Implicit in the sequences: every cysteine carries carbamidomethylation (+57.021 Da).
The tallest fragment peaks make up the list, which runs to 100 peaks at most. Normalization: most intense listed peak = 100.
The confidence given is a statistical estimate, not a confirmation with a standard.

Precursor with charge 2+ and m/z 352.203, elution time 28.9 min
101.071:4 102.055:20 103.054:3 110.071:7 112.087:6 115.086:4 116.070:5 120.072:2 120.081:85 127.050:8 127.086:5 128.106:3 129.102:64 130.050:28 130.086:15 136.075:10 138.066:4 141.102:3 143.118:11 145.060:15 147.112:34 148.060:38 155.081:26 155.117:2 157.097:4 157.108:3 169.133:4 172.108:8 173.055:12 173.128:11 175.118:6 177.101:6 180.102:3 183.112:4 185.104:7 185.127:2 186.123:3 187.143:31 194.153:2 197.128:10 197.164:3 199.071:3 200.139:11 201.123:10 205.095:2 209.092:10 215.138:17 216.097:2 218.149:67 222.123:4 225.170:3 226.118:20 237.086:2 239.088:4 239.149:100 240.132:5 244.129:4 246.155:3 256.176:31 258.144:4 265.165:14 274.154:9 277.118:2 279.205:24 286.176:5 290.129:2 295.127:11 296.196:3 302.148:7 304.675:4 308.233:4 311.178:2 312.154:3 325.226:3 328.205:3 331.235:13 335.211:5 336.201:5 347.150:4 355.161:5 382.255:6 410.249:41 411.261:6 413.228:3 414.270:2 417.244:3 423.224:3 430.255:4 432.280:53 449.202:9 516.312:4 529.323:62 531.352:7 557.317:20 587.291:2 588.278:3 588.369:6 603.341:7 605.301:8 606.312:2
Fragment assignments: {"147.112": "y1 +K", "218.149": "y2 +A", "331.235": "y3 +I", "432.280": "y4 +T", "531.352": "y5 +V", "588.369": "y6 +G", "173.055": "b2 +DG", "129.102": "y1-H2O", "130.086": "y1-NH3", "200.139": "y2-H2O", "201.123": "y2-NH3", "414.270": "y4-H2O", "286.176": "y6-NH3^2", "355.161": "b4-H2O", "145.060": "a2", "244.129": "a3", "240.132": "internal GVT-H2O", "258.144": "internal GVT"}
Rank 1: DGVTIAK (very strong, 99%)
Modifications: none; Chemical formula: C30H54N8O11; Monoisotopic mass: 702.3912 Da; From protein: Chaperonin GroEL (groEL, P28598); Precursor neutral mass: 702.391 Da; Termini: one end was not made by the enzyme; Order taken from the database: none

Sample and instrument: Origin (species): Bacillus subtilis subsp. subtilis str. 168. It compares small protein enrichment on small-pore solid phase material, alternative proteases to trypsin (Lys-C, Arg-C, chymotrypsin) and a proteogenomic search database, and applies the protocol to cells grown under 14 conditions. Sample details: strain: 168 trp+; material: cells (intracellular proteins); extract: Lys-C digest; method: Q Exactive, HCD. Proteins were cut into peptides with trypsin. MS2 fragmentation method: HCD.